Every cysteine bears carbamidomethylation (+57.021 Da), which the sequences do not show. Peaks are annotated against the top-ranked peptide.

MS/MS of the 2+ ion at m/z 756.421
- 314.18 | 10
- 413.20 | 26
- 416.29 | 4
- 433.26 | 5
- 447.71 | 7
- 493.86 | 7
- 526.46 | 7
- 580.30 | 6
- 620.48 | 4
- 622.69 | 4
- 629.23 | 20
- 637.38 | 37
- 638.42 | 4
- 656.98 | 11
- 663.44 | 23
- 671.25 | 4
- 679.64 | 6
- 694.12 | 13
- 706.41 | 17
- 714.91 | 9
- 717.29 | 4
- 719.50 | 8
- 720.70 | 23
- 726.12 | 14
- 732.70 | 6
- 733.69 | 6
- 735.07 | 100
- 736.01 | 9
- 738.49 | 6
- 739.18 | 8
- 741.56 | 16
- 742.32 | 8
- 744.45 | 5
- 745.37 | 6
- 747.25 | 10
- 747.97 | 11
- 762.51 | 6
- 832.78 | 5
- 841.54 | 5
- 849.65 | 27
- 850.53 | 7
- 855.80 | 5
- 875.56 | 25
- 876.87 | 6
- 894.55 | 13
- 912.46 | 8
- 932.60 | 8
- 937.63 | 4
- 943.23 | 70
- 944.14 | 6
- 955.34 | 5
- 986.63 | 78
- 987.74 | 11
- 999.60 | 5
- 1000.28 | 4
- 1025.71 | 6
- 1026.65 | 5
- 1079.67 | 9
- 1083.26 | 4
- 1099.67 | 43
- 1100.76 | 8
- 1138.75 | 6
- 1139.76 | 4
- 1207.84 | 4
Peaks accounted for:
433.26 y4
580.30 y5 +F
637.38 y6 +G
849.65 y8 +VL
986.63 y9 +H
493.86 y9^2
1099.67 y10 +I
656.98 y12^2 +NV
706.41 y13^2 +V
314.18 b3 +[Carbamyl]-GVN
413.20 b4 +V
526.46 b5 +I
663.44 b6 +H
762.51 b7 +V
875.56 b8 +L
932.60 b9 +G
1079.67 b10 +F
1207.84 b11 +Q
744.45 b7-18
745.37 b7-17
747.25 precursor-18^2
638.42 y6 13C
850.53 y8 13C
987.74 y9 13C
1100.76 y10 13C
Putative IDs:
1) [Carbamyl]-GVNVIHVLGFQSAK (prob. 80%)
Measured neutral mass: 1510.827 Da

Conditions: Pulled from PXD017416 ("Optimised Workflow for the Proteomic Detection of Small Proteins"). The sample is from Bacillus subtilis subsp. subtilis str. 168. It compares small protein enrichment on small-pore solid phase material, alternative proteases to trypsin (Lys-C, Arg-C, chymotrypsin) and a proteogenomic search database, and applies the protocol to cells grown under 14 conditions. Sample details: strain: 168 trp+; material: cells; extract: Lys-C digest; method: LTQ Orbitrap Elite, CID. The protease here was trypsin. Fragmented by CID. Expect fragment mass errors of up to 0.5 m/z.